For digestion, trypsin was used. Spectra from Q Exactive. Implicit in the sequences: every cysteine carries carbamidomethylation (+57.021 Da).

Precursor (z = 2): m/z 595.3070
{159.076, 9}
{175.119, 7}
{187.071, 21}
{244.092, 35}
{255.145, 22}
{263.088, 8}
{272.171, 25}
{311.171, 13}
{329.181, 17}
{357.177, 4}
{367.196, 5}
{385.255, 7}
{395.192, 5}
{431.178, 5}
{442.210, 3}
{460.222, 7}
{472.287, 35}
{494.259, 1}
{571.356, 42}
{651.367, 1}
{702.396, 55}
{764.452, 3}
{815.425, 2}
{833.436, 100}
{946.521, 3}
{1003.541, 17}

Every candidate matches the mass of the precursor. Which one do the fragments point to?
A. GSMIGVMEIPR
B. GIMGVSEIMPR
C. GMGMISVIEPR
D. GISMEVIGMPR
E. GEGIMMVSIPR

Answer: E

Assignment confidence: very strong
Peak assignments: a2 at 159.076 | y1 at 175.119 | b2 at 187.071 | b3 at 244.092 | y2-NH3 at 255.145 | int MM at 263.088 | y2 at 272.171 | a4 at 329.181 | b4 at 357.177 | y3 at 385.255 | y4 at 472.287 | y5 at 571.356 | y6 at 702.396 | y7-H2O at 815.425 | y7 at 833.436 | y8 at 946.521 | y9 at 1003.541